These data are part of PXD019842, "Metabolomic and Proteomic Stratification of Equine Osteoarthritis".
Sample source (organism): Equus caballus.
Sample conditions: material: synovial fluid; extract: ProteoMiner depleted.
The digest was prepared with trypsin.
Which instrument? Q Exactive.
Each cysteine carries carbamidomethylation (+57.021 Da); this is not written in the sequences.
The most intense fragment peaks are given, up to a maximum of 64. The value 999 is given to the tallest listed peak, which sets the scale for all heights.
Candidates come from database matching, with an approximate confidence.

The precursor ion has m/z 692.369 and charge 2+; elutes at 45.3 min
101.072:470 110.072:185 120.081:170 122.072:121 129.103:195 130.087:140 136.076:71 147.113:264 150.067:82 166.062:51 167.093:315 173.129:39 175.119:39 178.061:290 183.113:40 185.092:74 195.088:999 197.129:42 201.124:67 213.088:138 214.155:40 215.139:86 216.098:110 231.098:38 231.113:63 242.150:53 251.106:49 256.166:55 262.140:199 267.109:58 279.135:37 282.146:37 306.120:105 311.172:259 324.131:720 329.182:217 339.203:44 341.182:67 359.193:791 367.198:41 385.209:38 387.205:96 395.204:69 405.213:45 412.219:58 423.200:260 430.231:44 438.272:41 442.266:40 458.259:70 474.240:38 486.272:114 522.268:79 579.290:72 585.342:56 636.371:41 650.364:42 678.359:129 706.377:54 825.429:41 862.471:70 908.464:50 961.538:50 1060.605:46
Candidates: {"GHEVVGVFTVPDK": "confident, 99%"}
Mods: none; Intensity explained: 68%; Protein's organism: Equus caballus; Order not fixed by the main ion series: G1-H2
Fragment ions:
101.072 470 ?
110.072 185 H immonium
120.081 170 F immonium
122.072 121 ?
129.103 195 y1-H2O
130.087 140 y1-NH3
136.076 71 ?
147.113 264 y1
150.067 82 ?
166.062 51 ?
167.093 315 a2
173.129 39 TV-CO internal
175.119 39 ?
178.061 290 ?
183.113 40 TV-H2O internal
185.092 74 PD-CO internal
195.088 999 b2
197.129 42 VP internal
201.124 67 TV internal
213.088 138 PD internal
214.155 40 ?
215.139 86 ?
216.098 110 ?
231.098 38 ?
231.113 63 ?
242.150 53 ?
251.106 49 ?
256.166 55 VVG internal
262.140 199 y2
267.109 58 HE internal
279.135 37 ?
282.146 37 ?
306.120 105 b3-H2O
311.172 259 ?
324.131 720 b3
329.182 217 ?
339.203 44 ?
341.182 67 y3-H2O
359.193 791 y3
367.198 41 ?
385.209 38 EVVG internal
387.205 96 ?
395.204 69 a4
405.213 45 GVFT internal
412.219 58 ?
423.200 260 b4
430.231 44 ?
438.272 41 ?
442.266 40 ?
458.259 70 y4
474.240 38 ?
486.272 114 ?
522.268 79 b5
579.290 72 b6
585.342 56 ?
636.371 41 ?
650.364 42 a7
678.359 129 b7
706.377 54 y6
825.429 41 b8
862.471 70 y8
908.464 50 b9-H2O
961.538 50 y9
1060.605 46 y10